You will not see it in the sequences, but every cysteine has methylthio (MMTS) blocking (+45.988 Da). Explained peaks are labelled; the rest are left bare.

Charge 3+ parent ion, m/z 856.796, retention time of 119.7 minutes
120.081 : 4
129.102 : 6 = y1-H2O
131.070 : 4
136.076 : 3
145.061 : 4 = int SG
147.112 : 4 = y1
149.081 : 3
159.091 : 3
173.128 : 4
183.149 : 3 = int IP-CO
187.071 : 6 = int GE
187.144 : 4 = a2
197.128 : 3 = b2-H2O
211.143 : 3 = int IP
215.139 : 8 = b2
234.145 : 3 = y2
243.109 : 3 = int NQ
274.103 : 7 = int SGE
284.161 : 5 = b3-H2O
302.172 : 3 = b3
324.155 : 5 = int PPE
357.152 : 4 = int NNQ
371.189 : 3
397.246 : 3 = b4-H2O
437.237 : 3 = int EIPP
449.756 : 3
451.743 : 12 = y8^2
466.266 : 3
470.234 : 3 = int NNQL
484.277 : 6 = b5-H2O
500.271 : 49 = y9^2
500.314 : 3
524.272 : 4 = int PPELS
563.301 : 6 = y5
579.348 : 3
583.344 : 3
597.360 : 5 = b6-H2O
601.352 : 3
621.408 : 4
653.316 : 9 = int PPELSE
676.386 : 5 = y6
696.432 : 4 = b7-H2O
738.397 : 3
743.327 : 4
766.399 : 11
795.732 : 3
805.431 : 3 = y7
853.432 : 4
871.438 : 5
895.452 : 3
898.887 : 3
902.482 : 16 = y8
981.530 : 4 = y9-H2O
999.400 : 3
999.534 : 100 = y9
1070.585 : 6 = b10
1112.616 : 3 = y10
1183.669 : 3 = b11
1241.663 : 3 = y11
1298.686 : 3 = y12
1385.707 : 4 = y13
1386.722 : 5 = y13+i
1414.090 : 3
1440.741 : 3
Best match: LTSLSLVNNQLSGEIPPELSELSK, probability 99%
Modified residues: none
Molecular formula: C112H190N28O40
Monoisotopic mass: 2567.3694 Da
Cleavages seen: 14 of 23
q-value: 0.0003
Residues whose order the peaks leave open: L1-T2, L4-Q10, S20-L22

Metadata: Species of origin: Marchantia polymorpha. Proteins were cut into peptides with trypsin. The instrument was Orbitrap Exploris 480, and the fragmentation method was HCD.